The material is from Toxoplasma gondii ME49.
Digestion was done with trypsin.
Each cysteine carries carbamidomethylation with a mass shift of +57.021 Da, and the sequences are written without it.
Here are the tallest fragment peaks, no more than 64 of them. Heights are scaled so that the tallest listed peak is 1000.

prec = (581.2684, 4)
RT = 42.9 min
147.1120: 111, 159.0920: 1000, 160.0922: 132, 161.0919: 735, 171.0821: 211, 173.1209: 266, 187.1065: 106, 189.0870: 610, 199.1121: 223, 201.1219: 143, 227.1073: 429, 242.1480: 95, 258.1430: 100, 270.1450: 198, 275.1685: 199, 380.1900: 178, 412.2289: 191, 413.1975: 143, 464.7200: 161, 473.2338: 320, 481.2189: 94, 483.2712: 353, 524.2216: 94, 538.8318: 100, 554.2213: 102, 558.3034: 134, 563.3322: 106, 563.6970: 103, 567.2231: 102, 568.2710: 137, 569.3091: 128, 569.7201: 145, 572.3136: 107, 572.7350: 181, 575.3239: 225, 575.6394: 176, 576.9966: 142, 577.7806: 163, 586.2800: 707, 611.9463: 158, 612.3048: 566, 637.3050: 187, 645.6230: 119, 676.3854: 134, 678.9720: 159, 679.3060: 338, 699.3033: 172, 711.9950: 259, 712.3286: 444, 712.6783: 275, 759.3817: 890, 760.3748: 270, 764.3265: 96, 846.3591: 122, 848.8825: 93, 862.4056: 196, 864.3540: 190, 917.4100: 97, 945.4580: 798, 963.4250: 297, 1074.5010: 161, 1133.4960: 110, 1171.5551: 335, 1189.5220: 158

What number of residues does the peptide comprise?
A total of 19 residues.

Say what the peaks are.
- 159.0920: imm W
- 759.3817: y6
- 945.4580: y7
- 161.0919: a2
- 586.2800: y9^2
- 189.0870: b2
- 612.3048: y5
- 712.3286: y17^3 13C
- 483.2712: y4
- 679.3060: y16^3 13C
- 1171.5551: y9
- 473.2338: y7^2
- 711.9950: y17^3
- 275.1685: y2
- 270.1450: b3-18
- 412.2289: y3
- 380.1900: y6^2
- 1074.5010: y8
- 464.7200: y7-17^2
- 678.9720: y16^3
- 201.1219: int(TV)
- 147.1120: y1
- 1133.4960: b10-18
- 258.1430: y2-17

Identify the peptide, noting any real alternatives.
STVTTHEMYTPEWFEAHQK
Assignment confidence: 0.99
Next best: none found

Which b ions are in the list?
b2.

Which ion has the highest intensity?
m/z 159.0920 is due to imm W, that is, the immonium ion of tryptophan.

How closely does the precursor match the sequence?
Calculated m/z 581.2678 implies an error of +1.0 ppm.